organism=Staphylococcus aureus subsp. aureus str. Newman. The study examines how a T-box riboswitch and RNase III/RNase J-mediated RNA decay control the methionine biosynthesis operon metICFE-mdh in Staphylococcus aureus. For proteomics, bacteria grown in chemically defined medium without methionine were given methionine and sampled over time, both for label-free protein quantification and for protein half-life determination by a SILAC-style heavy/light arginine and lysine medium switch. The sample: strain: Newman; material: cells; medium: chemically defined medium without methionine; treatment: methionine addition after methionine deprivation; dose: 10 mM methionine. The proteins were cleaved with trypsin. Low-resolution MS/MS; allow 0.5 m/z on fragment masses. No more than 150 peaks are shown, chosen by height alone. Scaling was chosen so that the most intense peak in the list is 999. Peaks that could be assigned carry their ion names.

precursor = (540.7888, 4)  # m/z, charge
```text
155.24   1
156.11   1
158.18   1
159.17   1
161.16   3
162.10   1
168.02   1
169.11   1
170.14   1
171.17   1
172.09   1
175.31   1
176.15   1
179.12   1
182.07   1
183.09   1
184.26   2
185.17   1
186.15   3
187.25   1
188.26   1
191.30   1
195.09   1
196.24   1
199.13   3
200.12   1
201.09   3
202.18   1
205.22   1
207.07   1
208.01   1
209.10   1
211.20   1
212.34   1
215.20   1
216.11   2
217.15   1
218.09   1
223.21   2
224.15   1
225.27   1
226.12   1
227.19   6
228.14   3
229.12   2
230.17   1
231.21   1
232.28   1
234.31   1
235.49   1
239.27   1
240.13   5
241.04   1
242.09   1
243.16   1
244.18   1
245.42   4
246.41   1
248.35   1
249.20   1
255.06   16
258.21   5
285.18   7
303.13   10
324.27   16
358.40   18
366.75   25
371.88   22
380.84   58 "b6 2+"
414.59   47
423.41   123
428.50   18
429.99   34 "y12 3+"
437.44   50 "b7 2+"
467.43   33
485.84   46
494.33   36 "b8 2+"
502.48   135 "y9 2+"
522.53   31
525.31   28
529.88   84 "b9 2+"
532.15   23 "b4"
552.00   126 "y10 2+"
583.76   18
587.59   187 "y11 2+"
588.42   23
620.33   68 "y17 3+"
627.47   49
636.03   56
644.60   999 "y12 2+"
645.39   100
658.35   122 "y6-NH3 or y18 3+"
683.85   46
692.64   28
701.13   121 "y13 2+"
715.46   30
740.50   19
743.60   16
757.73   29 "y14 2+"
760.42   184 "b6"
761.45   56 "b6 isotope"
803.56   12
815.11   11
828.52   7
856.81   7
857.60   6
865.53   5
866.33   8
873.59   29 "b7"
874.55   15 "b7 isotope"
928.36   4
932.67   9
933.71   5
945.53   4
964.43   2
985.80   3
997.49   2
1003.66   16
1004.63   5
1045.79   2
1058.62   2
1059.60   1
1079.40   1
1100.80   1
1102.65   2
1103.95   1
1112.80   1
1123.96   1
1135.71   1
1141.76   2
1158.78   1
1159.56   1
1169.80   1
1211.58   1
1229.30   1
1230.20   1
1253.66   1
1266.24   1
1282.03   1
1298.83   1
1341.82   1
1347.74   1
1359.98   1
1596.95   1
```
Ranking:
1. (cam)-MNKTDLINAVAEQADLTKK 65%
2. MNK(cam)TDLINAVAEQADLTKK 5%
Same sequence; the site is what is uncertain.
Neutral mass: 2159.126 Da